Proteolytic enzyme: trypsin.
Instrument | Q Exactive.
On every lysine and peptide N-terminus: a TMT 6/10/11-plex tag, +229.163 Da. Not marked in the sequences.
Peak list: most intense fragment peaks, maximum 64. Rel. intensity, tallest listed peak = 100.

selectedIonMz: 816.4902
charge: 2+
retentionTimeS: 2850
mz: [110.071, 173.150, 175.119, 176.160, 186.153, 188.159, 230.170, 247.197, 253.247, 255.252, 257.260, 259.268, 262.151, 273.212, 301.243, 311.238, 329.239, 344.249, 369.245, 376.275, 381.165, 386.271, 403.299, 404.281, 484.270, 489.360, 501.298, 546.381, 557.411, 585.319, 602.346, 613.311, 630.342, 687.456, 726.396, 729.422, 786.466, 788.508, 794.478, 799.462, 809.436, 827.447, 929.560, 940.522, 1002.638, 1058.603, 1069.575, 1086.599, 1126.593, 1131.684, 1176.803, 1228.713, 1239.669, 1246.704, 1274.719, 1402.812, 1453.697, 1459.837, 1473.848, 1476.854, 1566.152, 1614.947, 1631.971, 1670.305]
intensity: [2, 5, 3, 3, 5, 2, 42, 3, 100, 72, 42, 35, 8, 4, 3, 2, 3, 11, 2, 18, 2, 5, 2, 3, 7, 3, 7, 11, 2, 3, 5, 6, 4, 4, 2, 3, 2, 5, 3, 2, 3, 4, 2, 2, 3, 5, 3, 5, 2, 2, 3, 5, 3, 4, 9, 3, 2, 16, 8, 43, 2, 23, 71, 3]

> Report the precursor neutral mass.
The calculation (m/z − 1.00728) × 2 returns 1630.966 Da.

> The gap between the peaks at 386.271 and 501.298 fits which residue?
The step is 115.027; aspartate (D) has residue mass 115.027 and matches it.

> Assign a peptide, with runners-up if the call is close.
* RDELTLEGIK	secure, 99%

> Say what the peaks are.
230.170 is intact tag | 376.275 is y1 | 386.271 is b1 | 484.270 is b2-NH3 | 489.360 is y2 | 501.298 is b2 | 546.381 is y3 | 602.346 is a3 | 613.311 is b3-NH3 | 630.342 is b3 | 726.396 is b4-NH3 | 788.508 is y5 | 827.447 is b5-NH3 | 940.522 is b6-NH3 | 1002.638 is y7 | 1058.603 is a7 | 1069.575 is b7-NH3 | 1086.599 is b7 | 1126.593 is b8-NH3 | 1131.684 is y8 | 1239.669 is b9-NH3 | 1246.704 is y9 | 1631.971 is prec

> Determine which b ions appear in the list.
b1, b2, b3 and b7.

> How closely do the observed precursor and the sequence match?
The m/z should be 816.4903 in theory, so the error is -0.1 ppm.